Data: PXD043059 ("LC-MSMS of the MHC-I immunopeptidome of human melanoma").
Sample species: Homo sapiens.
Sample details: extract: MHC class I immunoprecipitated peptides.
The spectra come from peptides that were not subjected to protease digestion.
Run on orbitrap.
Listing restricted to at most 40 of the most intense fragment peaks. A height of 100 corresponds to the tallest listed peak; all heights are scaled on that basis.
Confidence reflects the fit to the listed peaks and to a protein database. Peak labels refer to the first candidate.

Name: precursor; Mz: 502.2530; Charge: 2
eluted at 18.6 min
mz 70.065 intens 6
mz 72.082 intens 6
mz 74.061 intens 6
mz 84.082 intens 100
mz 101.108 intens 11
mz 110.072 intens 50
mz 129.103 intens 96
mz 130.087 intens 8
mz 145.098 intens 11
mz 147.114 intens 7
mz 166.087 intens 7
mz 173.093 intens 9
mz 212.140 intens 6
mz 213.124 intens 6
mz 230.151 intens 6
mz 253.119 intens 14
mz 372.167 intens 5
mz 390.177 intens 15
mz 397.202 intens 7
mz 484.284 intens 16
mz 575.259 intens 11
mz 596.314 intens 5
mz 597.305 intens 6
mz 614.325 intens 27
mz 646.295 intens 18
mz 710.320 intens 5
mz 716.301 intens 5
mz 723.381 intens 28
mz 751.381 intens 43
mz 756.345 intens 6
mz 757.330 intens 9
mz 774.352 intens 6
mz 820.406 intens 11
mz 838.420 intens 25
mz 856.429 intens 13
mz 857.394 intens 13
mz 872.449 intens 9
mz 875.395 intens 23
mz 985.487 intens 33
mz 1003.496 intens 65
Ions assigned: y1 +F (166.09) | y2 +S (253.12) | y3 +H (390.18) | y6 +GGA (575.26) | y7 +A (646.30) | y8 +Q (774.35) | y9 +T (875.40) | b2 +KT (230.15) | b7 (614.33) | b8 +H (751.38) | b9 +S (838.42) | y3-H2O (372.17) | y8-H2O (756.35) | y8-NH3 (757.33) | y9-H2O (857.39) | b2-H2O (212.14) | b2-NH3 (213.12) | b7-H2O (596.31) | b7-NH3 (597.31) | b9-H2O (820.41) | a1 (101.11) | prec (1003.50) | T immonium (74.06) | K-NH3 immonium (84.08) | H immonium (110.07)
First choice: KTQAGGAHSF (0.99)
Modifications: none; Elemental formula: C43H66N14O14; Monoisotopic mass: 1002.4883 Da; Mass error: +3.1 ppm; Bond coverage: 7 of 9; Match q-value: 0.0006; Taxon: Homo sapiens; Measured neutral mass: 1002.491 Da; Order not fixed by the main ion series: G5-A7